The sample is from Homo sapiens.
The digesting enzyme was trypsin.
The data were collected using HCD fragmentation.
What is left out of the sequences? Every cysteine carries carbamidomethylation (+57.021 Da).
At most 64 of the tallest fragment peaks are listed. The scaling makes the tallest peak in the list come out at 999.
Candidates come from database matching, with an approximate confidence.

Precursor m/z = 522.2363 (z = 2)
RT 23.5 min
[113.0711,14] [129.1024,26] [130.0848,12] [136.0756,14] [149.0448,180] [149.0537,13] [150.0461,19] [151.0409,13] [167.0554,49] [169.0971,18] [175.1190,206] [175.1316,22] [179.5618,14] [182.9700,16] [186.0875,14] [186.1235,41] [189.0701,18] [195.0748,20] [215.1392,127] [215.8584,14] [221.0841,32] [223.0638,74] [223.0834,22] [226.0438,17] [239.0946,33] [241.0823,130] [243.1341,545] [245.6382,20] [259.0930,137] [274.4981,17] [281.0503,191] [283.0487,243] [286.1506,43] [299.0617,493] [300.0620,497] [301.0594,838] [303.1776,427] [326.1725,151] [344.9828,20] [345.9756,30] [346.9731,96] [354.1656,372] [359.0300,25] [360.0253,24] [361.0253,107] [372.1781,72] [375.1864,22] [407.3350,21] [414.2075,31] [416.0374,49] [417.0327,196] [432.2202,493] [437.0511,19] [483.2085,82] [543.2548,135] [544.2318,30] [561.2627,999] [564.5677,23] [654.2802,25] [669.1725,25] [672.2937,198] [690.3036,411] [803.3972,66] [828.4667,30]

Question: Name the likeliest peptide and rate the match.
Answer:
1. [Gln->pyro-Glu]-QELEEEQR, probability 99%

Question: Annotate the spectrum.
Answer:
  175.1190 y1+
  215.1392 internal EL-CO
  241.0823 b2+
  243.1341 internal EL
  259.0930 internal EE
  286.1506 y2-NH3+
  303.1776 y2+
  326.1725 a3+
  354.1656 b3+
  372.1781 internal ELE
  414.2075 y3-H2O+
  432.2202 y3+
  483.2085 b4+
  543.2548 y4-H2O+
  544.2318 y4-NH3+
  561.2627 y4+
  672.2937 y5-H2O+
  690.3036 y5+
  803.3972 y6+

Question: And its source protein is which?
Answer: Transcription factor AP-4 (TFAP4, Q01664), residues 286 to 293.

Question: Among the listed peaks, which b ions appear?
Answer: b2, b3 and b4.

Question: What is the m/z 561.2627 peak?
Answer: m/z 561.2627: y4+, the last 4 residues (EEQR), charge 1+.